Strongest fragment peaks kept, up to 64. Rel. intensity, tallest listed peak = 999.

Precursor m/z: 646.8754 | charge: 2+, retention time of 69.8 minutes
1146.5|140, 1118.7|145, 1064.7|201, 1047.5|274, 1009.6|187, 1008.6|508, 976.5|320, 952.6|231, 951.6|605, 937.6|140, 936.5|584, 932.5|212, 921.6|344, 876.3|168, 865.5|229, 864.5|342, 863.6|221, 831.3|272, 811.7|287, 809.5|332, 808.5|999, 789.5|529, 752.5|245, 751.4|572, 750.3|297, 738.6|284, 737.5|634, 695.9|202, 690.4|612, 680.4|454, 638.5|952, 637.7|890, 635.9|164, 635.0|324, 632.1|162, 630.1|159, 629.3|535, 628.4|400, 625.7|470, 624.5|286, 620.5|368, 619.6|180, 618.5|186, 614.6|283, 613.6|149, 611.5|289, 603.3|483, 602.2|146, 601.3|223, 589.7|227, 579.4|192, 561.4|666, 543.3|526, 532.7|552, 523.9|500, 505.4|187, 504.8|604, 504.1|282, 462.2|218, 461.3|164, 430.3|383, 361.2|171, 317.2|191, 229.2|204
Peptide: GNISIAH(+57.02)LLAAR, probability 0.50; alternatively another sequence or form, probability 0.50
Observed mass: 1291.736 Da
Peak annotations:
1146.5|140 "unassigned", 1118.7|145 "b11+", 1064.7|201 "unassigned", 1047.5|274 "b10+", 1009.6|187 "y9+ iso1", 1008.6|508 "y9+", 976.5|320 "b9+", 952.6|231 "unassigned", 951.6|605 "unassigned", 937.6|140 "unassigned", 936.5|584 "unassigned", 932.5|212 "unassigned", 921.6|344 "y8+", 876.3|168 "unassigned", 865.5|229 "unassigned", 864.5|342 "unassigned", 863.6|221 "b8+", 831.3|272 "unassigned", 811.7|287 "unassigned", 809.5|332 "y7+ iso1", 808.5|999 "y7+", 789.5|529 "unassigned", 752.5|245 "unassigned", 751.4|572 "unassigned", 750.3|297 "unassigned", 738.6|284 "y6+ iso1", 737.5|634 "y6+", 695.9|202 "unassigned", 690.4|612 "unassigned", 680.4|454 "unassigned", 638.5|952 "unassigned", 637.7|890 "precursor-H2O++", 635.9|164 "unassigned", 635.0|324 "unassigned", 632.1|162 "unassigned", 630.1|159 "unassigned", 629.3|535 "unassigned", 628.4|400 "unassigned", 625.7|470 "unassigned", 624.5|286 "unassigned", 620.5|368 "unassigned", 619.6|180 "unassigned", 618.5|186 "y11++", 614.6|283 "unassigned", 613.6|149 "unassigned", 611.5|289 "unassigned", 603.3|483 "unassigned", 602.2|146 "unassigned", 601.3|223 "unassigned", 589.7|227 "unassigned", 579.4|192 "unassigned", 561.4|666 "y10++", 543.3|526 "y5+", 532.7|552 "unassigned", 523.9|500 "unassigned", 505.4|187 "unassigned", 504.8|604 "y9++", 504.1|282 "unassigned", 462.2|218 "unassigned", 461.3|164 "y8++", 430.3|383 "y4+", 361.2|171 "unassigned", 317.2|191 "y3+", 229.2|204 "y2-NH3+"

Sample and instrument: This one is from Rattus norvegicus. Sample conditions: strain: A10 (ATCC CRL-1476); material: aortic vascular smooth muscle cells; medium: high glucose DMEM with 10% fetal bovine serum; treatment: anti-beta-catenin antibody pull-down; extract: immunoprecipitate eluate. Proteolytic enzyme: trypsin. Data were collected with CID fragmentation on LTQ Orbitrap Elite. The fragment scans are low resolution (about ±0.5 m/z).